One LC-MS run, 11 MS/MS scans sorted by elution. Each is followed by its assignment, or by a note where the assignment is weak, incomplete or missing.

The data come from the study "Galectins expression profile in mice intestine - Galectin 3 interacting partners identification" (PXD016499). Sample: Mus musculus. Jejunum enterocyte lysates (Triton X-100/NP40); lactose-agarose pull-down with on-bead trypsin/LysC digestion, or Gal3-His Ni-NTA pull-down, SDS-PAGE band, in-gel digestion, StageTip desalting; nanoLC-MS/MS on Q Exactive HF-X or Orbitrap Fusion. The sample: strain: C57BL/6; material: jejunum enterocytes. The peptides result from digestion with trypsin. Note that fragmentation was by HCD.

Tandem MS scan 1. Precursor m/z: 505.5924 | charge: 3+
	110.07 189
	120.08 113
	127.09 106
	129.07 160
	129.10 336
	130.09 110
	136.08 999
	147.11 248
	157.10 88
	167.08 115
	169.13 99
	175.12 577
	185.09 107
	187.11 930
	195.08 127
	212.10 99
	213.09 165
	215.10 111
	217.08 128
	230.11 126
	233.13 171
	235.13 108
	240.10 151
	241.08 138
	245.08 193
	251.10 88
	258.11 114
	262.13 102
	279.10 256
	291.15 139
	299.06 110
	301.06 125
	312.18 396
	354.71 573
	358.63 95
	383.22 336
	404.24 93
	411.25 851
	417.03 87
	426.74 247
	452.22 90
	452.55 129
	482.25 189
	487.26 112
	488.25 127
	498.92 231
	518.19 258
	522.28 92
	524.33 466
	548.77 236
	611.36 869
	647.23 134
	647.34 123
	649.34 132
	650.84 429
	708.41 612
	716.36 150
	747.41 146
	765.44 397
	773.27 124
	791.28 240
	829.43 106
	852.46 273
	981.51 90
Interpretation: DVGAETLLH(+57.02)SC(+57.02)KK
Confidence: less likely, 25%
Other candidates: DVGAETLLHSC(+57.02)K(+57.02)K, less likely, 15%
These differ only in where the modification sits.
Observed mass: 1513.755 Da
Identified fragments for the leading candidate: a2 at 187.11; y11 2+ at 650.84; y1-H2O at 129.10; y1 at 147.11; immonium H at 110.07; b9-H2O 2+ at 488.25; b2 at 215.10; y1-NH3 at 130.09; y6 at 829.43; y8 2+ at 522.28

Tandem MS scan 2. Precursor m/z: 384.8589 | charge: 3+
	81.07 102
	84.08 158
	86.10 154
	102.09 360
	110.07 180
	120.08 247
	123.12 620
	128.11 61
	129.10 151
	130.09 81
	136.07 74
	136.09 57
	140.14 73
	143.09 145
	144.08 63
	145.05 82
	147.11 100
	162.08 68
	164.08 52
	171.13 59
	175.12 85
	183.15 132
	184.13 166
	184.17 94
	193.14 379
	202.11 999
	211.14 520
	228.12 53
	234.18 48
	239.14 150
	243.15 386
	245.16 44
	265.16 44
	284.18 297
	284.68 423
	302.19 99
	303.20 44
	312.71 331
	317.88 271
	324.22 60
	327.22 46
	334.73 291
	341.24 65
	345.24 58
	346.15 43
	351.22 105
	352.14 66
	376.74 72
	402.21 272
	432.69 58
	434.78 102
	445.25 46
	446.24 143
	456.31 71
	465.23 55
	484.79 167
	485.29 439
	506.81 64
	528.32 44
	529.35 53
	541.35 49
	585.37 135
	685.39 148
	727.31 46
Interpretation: (+26.02)-HMGLFDHAAK
Confidence: about even, 40%
Other candidates: none
Observed mass: 1151.555 Da
Identified fragments: immonium F at 120.08; immonium H at 110.07; immonium K-NH3 at 84.08; immonium L/I at 86.10; y1-H2O at 129.10; y1 at 147.11; y1-NH3 at 130.09; b3 at 352.14; b7 2+ at 432.69; a1 at 136.09; b4 at 465.23; b1 at 164.08; b6 at 727.31

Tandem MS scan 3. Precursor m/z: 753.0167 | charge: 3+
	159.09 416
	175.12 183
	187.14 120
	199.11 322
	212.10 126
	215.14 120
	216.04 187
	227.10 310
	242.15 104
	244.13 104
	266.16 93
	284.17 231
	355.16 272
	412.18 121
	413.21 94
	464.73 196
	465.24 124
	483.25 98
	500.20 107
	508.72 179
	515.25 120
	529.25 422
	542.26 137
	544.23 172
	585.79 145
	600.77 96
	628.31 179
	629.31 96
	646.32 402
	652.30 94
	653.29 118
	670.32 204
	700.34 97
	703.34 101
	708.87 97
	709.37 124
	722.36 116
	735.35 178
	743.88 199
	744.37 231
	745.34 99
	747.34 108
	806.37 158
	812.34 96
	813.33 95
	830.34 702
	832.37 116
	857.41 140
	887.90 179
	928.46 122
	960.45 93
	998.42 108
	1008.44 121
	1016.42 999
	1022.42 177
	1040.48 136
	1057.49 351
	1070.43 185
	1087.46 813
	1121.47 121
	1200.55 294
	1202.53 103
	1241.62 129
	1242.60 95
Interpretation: (+26.02)-EAQKYPNAELAWC(+57.02)QEEHK
Confidence: highly likely, 90%
Other candidates: none
Modified residues: an acetaldehyde adduct on the N-terminus and carbamidomethylation on C13
Calculated monoisotopic mass: 2256.0270 Da
Error: +0.6 ppm
Intensity explained: 75%
Observed mass: 2256.028 Da
Identified fragments: y7 at 1016.42; y8 at 1087.46; y6 at 830.34; b9 2+ at 529.25; immonium W at 159.09; b5 at 646.32; b9 at 1057.49; a2 at 199.11; b2 at 227.10; y9 at 1200.55; b3 at 355.16; y2 at 284.17; y5 at 670.32; b8 2+ at 464.73; y8-NH3 at 1070.43; b5-H2O at 628.31; y14 2+ at 887.90; y7 2+ at 508.72; y8 2+ at 544.23; y13 2+ at 806.37; b10 2+ at 585.79; b7 at 857.41; y4 at 542.26; b9-NH3 at 1040.48; b11 at 1241.62; internal-PN at 212.10; b4-H2O at 465.24; b8 at 928.46; internal-PNAE at 412.18; y5-NH3 at 653.29; precursor-NH3 3+ at 747.34; y7-H2O at 998.42; y7-NH3 2+ at 500.20; b4 at 483.25; y9 2+ at 600.77; y6-H2O at 812.34; y6-NH3 at 813.33; y3 at 413.21; y5-H2O at 652.30; y2-H2O at 266.16

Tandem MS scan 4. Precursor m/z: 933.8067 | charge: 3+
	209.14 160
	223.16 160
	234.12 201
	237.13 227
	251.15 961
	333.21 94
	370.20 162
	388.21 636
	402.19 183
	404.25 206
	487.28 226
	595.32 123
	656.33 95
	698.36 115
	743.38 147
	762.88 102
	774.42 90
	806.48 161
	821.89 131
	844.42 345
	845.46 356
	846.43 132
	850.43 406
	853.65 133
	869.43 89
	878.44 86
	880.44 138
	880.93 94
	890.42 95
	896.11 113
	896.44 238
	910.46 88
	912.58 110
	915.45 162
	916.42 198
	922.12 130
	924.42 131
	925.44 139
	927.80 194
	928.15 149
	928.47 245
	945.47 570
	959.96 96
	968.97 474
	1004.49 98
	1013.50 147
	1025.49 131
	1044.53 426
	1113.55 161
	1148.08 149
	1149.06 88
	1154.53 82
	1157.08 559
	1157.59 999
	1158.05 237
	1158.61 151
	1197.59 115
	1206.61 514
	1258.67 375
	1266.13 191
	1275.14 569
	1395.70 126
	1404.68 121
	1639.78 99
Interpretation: LHHVSSLAW(+15.99)LDEHTLVTTSHDASVK
Confidence: more likely than not, 75%
Other candidates: none
Observed mass: 2798.398 Da
Identified fragments: y21 2+ iso1 at 1157.59; b2 at 251.15; b3 at 388.21; y9 at 945.47; y23 2+ at 1275.14; y21 2+ at 1157.08; y22 2+ at 1206.61; y17-H2O 2+ at 968.97; y10 at 1044.53; y12 at 1258.67; b8 at 845.46; y8 at 844.42; y24 3+ iso1 at 896.44; internal-HV at 237.13; b4 at 487.28; y4 at 404.25; precursor-H2O 3+ at 927.80; y23-H2O 2+ at 1266.13; b3-H2O at 370.20; y20 2+ at 1113.55; internal-HV-CO at 209.14; a2 at 223.16; y21-H2O 2+ at 1148.08; y7 at 743.38; y18 2+ at 1013.50; b14 2+ at 821.89; y13 at 1395.70; b12 at 1404.68; y22-H2O 2+ at 1197.59; y13 2+ at 698.36; y24 3+ at 896.11; y14 2+ at 762.88; y15 at 1639.78; y18-H2O 2+ at 1004.49; y6 at 656.33; y3 at 333.21; b7 at 774.42; b15-H2O 2+ at 869.43; b15 2+ at 878.44

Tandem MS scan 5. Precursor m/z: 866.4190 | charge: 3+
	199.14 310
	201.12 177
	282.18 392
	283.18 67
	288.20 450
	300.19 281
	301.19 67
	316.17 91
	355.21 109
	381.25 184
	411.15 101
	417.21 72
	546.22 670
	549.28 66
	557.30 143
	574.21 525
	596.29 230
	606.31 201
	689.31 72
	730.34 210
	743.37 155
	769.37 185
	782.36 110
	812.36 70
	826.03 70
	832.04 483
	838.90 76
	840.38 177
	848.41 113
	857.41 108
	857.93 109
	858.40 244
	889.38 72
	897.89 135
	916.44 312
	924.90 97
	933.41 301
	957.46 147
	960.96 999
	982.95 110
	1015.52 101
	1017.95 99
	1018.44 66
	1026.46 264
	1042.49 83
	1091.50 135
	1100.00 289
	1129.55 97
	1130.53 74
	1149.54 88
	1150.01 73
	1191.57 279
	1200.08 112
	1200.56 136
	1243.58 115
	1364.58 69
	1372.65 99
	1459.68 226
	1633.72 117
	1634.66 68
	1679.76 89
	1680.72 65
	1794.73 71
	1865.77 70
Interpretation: VVTVFSVADGYSENNVFYGH(+57.02)HAK
Confidence: highly likely, 85%
Other candidates: none
Modified residues: carbamidomethylation on H20
Chemical formula: C118H169N31O36
Calculated monoisotopic mass: 2596.2347 Da
Error: +0.2 ppm
Intensity explained: 43%
Observed mass: 2596.235 Da
Identified fragments: b3-H2O at 282.18; y7 at 916.44; b2 at 199.14; y16 2+ at 933.41; y19 2+ at 1100.00; b3 at 300.19; y18 2+ at 1026.46; y12 at 1459.68; y12 2+ at 730.34; y5 at 606.31; y6 at 769.37; b4-H2O at 381.25; y2-NH3 at 201.12; y14 2+ at 840.38; y19-NH3 2+ at 1091.50; y15 2+ at 897.89; y10 at 1243.58; y17 2+ at 982.95; y3 at 355.21; y8 at 1015.52; y11 at 1372.65; y18-NH3 2+ at 1017.95; y16-NH3 2+ at 924.90; y9 at 1129.55; y14 at 1679.76; y20 2+ at 1149.54; y15-NH3 2+ at 889.38; y4 at 549.28

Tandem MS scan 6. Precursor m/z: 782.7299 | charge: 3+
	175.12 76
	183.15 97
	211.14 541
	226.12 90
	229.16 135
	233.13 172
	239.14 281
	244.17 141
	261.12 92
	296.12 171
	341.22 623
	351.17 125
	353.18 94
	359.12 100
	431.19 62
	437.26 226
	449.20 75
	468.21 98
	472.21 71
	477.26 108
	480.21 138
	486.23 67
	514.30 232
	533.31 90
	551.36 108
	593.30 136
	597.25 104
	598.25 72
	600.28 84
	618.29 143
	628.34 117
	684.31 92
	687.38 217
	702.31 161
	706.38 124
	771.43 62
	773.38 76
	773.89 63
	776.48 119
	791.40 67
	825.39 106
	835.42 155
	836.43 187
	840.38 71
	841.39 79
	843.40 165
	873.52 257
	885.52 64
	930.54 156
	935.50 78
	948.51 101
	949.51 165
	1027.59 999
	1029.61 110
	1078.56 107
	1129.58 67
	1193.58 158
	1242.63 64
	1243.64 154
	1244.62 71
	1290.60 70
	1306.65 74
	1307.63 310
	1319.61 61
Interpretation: ESPYPGAPTFGSQPGPPQPLPPK
Confidence: highly likely, 90%
Other candidates: none
Modified residues: none
Chemical formula: C109H160N26O32
Calculated monoisotopic mass: 2345.1692 Da
Error: -0.6 ppm
Intensity explained: 40%
Observed mass: 2345.168 Da
Identified fragments: y10 at 1027.59; y3 at 341.22; y8 at 873.52; y10 2+ at 514.30; y8 2+ at 437.26; b3-H2O at 296.12; b7 at 702.31; y9 at 930.54; internal-PTFGSQ at 618.29; y2 at 244.17; y7 at 776.48; y5 at 551.36; b7-H2O at 684.31; internal-PGA at 226.12; internal-PPQPL at 533.31; y19 2+ at 935.50; internal-PYPGA at 486.23; b13 at 1319.61

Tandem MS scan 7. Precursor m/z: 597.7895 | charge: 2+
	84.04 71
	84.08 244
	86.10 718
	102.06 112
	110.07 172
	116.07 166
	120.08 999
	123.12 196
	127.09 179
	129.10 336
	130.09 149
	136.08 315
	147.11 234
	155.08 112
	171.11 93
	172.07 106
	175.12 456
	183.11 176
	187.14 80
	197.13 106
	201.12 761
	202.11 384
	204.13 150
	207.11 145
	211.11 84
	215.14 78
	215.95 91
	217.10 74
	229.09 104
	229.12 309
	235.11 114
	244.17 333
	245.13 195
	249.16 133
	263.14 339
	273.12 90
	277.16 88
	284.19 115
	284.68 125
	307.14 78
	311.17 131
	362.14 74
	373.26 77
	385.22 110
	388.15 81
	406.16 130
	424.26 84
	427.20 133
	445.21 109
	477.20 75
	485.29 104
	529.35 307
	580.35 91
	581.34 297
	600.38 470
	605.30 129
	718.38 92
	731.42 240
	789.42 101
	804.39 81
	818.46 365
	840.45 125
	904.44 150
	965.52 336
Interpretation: (+42.01)-TFDAIVM(+15.99)DPK
Confidence: highly likely, 85%
Other candidates: none
Modified residues: acetylation on the N-terminus and oxidation on M7
Chemical formula: C53H83N11O18S
Calculated monoisotopic mass: 1193.5638 Da
Error: +0.5 ppm
Intensity explained: 36%
Observed mass: 1193.564 Da
Identified fragments: immonium F at 120.08; immonium L/I at 86.10; a2 at 263.14; y1-H2O at 129.10; y2 at 244.17; immonium K-NH3 at 84.08; y1 at 147.11; a1 at 116.07; y8 at 904.44; y1-NH3 at 130.09; b3 at 406.16; y5 at 605.30; y8-CH4SO at 840.45; y7 at 789.42; y6 at 718.38; b2-H2O at 273.12; b3-H2O at 388.15; b4 at 477.20; internal-VM(+15.99)D at 362.14

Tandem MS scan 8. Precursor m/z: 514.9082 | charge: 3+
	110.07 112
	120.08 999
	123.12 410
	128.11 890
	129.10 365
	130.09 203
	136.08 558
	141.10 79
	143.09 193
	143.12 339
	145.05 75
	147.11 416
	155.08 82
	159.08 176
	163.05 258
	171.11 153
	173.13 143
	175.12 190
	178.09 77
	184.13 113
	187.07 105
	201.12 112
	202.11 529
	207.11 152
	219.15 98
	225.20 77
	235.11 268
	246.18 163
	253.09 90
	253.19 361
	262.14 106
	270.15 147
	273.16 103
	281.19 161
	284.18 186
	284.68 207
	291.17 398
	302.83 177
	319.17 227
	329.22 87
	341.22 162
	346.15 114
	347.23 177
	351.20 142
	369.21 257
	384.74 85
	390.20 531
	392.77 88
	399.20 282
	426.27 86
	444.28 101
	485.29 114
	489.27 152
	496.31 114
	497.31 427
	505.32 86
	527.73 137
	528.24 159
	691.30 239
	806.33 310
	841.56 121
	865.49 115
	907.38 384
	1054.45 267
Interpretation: (+42.01)-LYAVFTDYEHDK
Confidence: highly likely, 90%
Other candidates: none
Modified residues: acetylation on the N-terminus
Chemical formula: C72H99N15O23
Calculated monoisotopic mass: 1541.7038 Da
Error: -0.7 ppm
Intensity explained: 55%
Observed mass: 1541.703 Da
Identified fragments: immonium F at 120.08; a1 at 128.11; immonium Y at 136.08; b3 at 390.20; y1 at 147.11; a2 at 291.17; y7 at 907.38; y1-H2O at 129.10; internal-AV-CO at 143.12; y6 at 806.33; y3 at 399.20; internal-YA at 235.11; y8 at 1054.45; y5 at 691.30; b2 at 319.17; y1-NH3 at 130.09; y4 at 528.24; internal-AV at 171.11; b4 at 489.27; internal-YA-CO at 207.11; y8 2+ at 527.73; y5 2+ at 346.15; immonium H at 110.07; y2 at 262.14; internal-HD at 253.09

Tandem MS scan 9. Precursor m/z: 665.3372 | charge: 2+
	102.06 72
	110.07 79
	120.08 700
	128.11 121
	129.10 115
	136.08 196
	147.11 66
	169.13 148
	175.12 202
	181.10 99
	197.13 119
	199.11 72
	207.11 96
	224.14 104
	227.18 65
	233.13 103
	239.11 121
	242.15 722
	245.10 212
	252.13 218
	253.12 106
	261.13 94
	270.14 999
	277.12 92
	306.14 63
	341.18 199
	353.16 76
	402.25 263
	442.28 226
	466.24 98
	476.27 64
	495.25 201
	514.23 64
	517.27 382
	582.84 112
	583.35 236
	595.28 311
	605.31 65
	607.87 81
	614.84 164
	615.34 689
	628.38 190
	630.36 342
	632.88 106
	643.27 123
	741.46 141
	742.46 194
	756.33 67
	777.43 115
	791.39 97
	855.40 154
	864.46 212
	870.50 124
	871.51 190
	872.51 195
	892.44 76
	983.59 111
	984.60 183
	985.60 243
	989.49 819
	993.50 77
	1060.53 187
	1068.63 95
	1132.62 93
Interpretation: (+42.01)-NLAPTWEELSK
Confidence: less likely, 35%
Other candidates: none
Observed mass: 1328.660 Da
Identified fragments: b2 at 270.14; y8 at 989.49; a2 at 242.15; b2-H2O at 252.13; y8 2+ at 495.25; b3 at 341.18; y9 at 1060.53; internal-PTWEE at 643.27; y1-H2O at 129.10; b2-NH3 at 253.12; y6 at 791.39; y7 at 892.44; immonium E at 102.06; y1 at 147.11; y5 at 605.31; y4 at 476.27; internal-PTWE at 514.23

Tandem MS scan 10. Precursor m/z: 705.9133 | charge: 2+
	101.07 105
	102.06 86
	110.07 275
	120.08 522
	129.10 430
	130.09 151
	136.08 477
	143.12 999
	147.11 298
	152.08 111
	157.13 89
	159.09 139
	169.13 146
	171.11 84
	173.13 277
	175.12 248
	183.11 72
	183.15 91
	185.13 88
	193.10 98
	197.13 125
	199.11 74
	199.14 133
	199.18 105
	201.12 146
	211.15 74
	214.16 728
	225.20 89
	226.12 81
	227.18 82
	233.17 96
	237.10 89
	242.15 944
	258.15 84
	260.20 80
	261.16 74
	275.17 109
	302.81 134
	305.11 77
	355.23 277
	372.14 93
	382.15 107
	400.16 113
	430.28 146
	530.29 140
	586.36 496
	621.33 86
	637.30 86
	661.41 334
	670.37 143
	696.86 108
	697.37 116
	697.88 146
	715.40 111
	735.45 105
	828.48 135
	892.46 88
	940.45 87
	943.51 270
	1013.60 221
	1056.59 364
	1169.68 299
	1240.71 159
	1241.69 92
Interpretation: (+57.02)-IAILDIEPQTLK
Confidence: highly likely, 85%
Other candidates: none
Modified residues: carbamidomethylation on the N-terminus
Chemical formula: C64H111N15O20
Calculated monoisotopic mass: 1409.8130 Da
Error: -0.7 ppm
Intensity explained: 52%
Observed mass: 1409.812 Da
Identified fragments: a1 at 143.12; b2 at 242.15; a2 at 214.16; y5 at 586.36; y1-H2O at 129.10; y9 at 1056.59; y10 at 1169.68; y1 at 147.11; b3 at 355.23; y8 at 943.51; y11 at 1240.71; y1-NH3 at 130.09; y7 at 828.48; y6 at 715.40; immonium Q at 101.07; internal-IL-CO at 199.18; internal-AI-CO at 157.13; internal-AI at 185.13; immonium E at 102.06; b1 at 171.11; internal-IL at 227.18; internal-PQ at 226.12; y2 at 260.20

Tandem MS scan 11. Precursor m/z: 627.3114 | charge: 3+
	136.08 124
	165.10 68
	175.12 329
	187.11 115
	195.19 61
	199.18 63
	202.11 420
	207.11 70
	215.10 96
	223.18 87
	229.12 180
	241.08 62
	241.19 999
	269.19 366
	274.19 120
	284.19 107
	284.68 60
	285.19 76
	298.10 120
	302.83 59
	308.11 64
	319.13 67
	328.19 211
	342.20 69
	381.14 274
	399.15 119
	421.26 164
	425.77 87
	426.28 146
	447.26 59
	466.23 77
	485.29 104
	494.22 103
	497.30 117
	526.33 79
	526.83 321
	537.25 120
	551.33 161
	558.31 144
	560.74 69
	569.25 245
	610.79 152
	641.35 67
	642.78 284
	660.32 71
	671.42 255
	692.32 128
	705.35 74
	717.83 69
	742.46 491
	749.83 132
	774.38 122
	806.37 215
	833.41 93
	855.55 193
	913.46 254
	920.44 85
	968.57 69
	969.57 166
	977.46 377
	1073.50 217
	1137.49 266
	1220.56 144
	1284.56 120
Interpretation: (+42.01)-LILDVFC(+57.02)GSQM(+15.99)HFVR
Confidence: more likely than not, 70%
Other candidates: none
Observed mass: 1878.912 Da
Identified fragments: a2 at 241.19; y8 at 977.46; b2 at 269.19; y1 at 175.12; y10 2+ at 642.78; y9 at 1137.49; y8-CH4SO at 913.46; y9 2+ at 569.25; y9-CH4SO at 1073.50; y13 2+ at 806.37; internal-LDV at 328.19; internal-LD at 229.12; y3 at 421.26; y10-CH4SO 2+ at 610.79; y4 at 558.31; y10-CH4SO at 1220.56; y12 2+ at 749.83; y11 2+ at 692.32; y13-CH4SO 2+ at 774.38; y2 at 274.19; y9-CH4SO 2+ at 537.25; y10 at 1284.56; b4 at 497.30; internal-DV-CO at 187.11; internal-DV at 215.10; y6 at 833.41; y7 at 920.44; y5 at 705.35; y9-NH3 2+ at 560.74; internal-ILD at 342.20; y12-CH4SO 2+ at 717.83; y5-CH4SO at 641.35; internal-FC(+57.02) at 308.11